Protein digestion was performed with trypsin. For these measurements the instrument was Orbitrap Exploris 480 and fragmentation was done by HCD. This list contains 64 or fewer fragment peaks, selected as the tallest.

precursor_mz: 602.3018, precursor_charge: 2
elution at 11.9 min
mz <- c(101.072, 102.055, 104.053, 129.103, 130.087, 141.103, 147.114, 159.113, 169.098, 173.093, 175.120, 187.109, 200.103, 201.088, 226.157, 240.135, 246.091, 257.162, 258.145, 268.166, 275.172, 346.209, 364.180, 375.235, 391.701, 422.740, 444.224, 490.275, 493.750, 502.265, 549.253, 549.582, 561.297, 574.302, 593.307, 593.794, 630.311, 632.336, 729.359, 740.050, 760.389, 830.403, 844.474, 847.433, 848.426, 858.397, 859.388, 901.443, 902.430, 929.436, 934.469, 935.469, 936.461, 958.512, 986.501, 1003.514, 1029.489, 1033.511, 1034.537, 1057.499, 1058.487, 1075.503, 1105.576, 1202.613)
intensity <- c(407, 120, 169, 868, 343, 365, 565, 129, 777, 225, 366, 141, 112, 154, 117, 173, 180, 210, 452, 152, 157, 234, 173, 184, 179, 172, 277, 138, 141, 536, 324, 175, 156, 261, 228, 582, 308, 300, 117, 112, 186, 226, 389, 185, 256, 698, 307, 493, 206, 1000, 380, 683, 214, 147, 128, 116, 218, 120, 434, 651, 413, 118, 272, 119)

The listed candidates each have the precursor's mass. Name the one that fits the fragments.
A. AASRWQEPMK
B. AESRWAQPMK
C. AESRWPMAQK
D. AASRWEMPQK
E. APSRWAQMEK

C
Matched b and y fragment ions: 2 for A, 9 for B, 14 for C, 4 for D and 3 for E.

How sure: 99%
Peak identities: 101.072 = Imm-Q; 102.055 = Imm-E; 104.053 = Imm-M; 129.103 = y1-H2O; 130.087 = y1-NH3; 147.114 = y1; 173.093 = a2; 201.088 = b2; 257.162 = y2-H2O; 258.145 = y2-NH3; 275.172 = y2; 346.209 = y3; 364.180 = b6^2; 444.224 = b4; 493.750 = y8-NH3^2; 502.265 = y8^2; 574.302 = y5; 593.307 = prec-H2O^2; 593.794 = prec-NH3^2; 630.311 = b5; 760.389 = y6; 830.403 = a7; 858.397 = b7; 901.443 = a8; 929.436 = b8; 986.501 = y8-NH3; 1003.514 = y8; 1057.499 = b9